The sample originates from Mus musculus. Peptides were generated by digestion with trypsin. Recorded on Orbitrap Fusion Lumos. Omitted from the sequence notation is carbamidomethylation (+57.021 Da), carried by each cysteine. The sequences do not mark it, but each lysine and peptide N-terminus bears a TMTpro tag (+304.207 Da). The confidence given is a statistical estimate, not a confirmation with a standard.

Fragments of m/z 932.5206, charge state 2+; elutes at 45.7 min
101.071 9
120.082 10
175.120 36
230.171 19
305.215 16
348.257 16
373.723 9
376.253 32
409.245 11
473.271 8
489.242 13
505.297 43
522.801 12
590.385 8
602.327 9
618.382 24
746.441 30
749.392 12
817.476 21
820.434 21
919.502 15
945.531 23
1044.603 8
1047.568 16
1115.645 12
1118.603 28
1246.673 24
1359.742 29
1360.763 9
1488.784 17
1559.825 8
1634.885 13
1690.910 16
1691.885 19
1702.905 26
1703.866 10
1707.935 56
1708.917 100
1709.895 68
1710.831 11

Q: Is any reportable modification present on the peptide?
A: Nope.

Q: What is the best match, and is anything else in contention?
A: AELQAQVAFLQGER (almost certain)

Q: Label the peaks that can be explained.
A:
505.297: b2
175.120: y1
376.253: b1
746.441: b4
1359.742: y12
1118.603: y10
618.382: b3
945.531: b6
820.434: y7
817.476: b5
1488.784: y13
1047.568: y9
348.257: a1
305.215: cleaved tag
919.502: y8
489.242: y4
749.392: y6
1115.645: b8
120.082: immonium F
602.327: y5
101.071: immonium Q
1044.603: b7
590.385: a3

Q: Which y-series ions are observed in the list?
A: y1, y4, y5, y6, y7, y8, y9, y10, y12 and y13.

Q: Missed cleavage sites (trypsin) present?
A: The peptide contains none.

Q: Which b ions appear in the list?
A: b1, b2, b3, b4, b5, b6, b7 and b8.

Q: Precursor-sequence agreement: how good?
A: The m/z calculates to 932.5160, so the error is +4.9 ppm.